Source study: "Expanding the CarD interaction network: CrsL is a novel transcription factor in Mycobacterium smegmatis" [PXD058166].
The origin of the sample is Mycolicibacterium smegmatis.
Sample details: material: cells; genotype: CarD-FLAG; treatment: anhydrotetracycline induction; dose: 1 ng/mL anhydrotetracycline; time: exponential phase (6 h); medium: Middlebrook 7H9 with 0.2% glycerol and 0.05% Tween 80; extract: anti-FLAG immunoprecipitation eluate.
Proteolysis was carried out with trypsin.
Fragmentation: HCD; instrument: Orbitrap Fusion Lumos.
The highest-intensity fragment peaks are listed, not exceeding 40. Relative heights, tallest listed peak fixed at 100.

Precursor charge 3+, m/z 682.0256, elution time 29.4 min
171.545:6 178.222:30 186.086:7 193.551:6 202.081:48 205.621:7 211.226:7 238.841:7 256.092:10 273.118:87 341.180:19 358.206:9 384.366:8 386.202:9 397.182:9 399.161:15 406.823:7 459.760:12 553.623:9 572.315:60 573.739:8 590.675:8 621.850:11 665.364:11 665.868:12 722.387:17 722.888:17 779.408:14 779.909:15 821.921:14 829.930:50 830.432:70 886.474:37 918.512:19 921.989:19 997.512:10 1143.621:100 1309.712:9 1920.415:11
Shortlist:
1) SNAITNNSVPGAPNRVSFAK | highly likely, 90%
Modified residues: none; Molecular formula: C87H142N28O29; Monoisotopic mass: 2043.0498 Da; Species: Mycolicibacterium smegmatis; Order taken from the database: S1-N2, P10-A12, P13-K20
Matched peaks: y(8) at 918.512, y(8) 2+ at 459.760, y(11) +PGA at 1143.621, y(11) 2+ at 572.315, y(12) 2+ +V at 621.850, y(13) 2+ +S at 665.364, y(14) 2+ +N at 722.387, y(15) 2+ +N at 779.408, y(16) 2+ +T at 829.930, y(17) 2+ +I at 886.474, y(18) 2+ +A at 921.989, b(2) +SN at 202.081, b(3) +A at 273.118, b(4) +I at 386.202, b(3)-NH3 at 256.092, a(4) at 358.206, int NA at 186.086, int SVPG at 341.180, y(13) 2+ iso1 at 665.868, y(14) 2+ iso1 at 722.888, y(15) 2+ iso1 at 779.909, y(16) 2+ iso1 at 830.432